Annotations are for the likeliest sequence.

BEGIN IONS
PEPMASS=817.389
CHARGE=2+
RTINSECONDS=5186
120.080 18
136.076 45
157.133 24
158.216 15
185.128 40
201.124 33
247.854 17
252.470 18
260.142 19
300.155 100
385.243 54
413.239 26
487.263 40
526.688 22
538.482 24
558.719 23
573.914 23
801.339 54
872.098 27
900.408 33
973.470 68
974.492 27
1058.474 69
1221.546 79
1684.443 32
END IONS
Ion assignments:
136.076  Y immonium
157.133  a2
185.128  b2
300.155  b3
385.243  a4
413.239  b4
801.339  y7
900.408  y8
1058.474  y10
1221.546  b12
Best candidate: ALDIYSAVDDASHEK, probability 0.99
Explained intensity: 56% | Protein match: Cocaine- and amphetamine-regulated transcript protein (Cartpt, P56388) | Residues: 37-51 | Taxon: Mus musculus | Measured neutral mass: 1632.763 Da | Residues whose order the peaks leave open: A1-L2, S6-A7, D9-S12, H13-K15

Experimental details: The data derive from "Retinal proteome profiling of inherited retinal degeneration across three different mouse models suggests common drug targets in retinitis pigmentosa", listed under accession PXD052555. Sample species: Mus musculus. Recorded for this sample: material: retina; genotype: Pde6b rd10 homozygous; health: retinitis pigmentosa model; time: postnatal day 38; setting: dark rearing to postnatal day 28, then cyclic light rearing for 9 days; sex: female. The peptides come from proteins digested with trypsin. Fragmentation by HCD; spectra measured on Q Exactive.